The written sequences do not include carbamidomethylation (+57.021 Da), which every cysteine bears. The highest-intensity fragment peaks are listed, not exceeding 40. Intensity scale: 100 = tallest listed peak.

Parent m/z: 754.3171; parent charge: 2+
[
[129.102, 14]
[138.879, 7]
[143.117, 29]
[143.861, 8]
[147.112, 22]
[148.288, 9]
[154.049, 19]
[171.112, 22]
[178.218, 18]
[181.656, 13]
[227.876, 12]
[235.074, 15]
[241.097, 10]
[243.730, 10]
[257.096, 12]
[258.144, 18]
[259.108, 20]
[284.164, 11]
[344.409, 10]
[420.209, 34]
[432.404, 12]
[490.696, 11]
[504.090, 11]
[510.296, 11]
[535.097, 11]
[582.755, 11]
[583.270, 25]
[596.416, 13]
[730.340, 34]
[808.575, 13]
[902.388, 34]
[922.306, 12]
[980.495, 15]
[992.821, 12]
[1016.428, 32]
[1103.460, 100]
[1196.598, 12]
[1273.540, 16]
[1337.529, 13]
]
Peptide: VASM[Oxidation]SNGDFYGSEK
P(correct): 0.99
Modified residues: oxidation on M4
Elemental formula: C63H94N16O25S
Calculated monoisotopic mass: 1506.6297 Da
Error: -6.6 ppm
Cleavages seen: 9 of 13
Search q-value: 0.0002
Protein's organism: Flavobacterium johnsoniae
Measured neutral mass: 1506.620 Da
Order not shown by the fragments: V1-A2, G7-D8, G11-E13
Peak annotations:
y1-H2O	129.102
a2	143.117
y1	147.112
b2	171.112
SM[Oxidation] internal	235.074
b3	258.144
y4	420.209
y5	583.270
y6	730.340
y8	902.388
y9	1016.428
y10	1103.460
y12	1337.529

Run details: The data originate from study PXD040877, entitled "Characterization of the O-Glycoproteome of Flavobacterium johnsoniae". Species of origin: Flavobacterium johnsoniae UW101. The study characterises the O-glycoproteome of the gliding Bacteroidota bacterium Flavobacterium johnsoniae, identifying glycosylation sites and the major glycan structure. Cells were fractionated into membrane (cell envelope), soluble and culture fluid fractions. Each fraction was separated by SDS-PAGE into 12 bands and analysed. Experimental condition: strain: UW101; extract: SDS-PAGE gel bands, trypsin digest. Enzymatic digestion was performed using trypsin. The instrument was Orbitrap Fusion Lumos.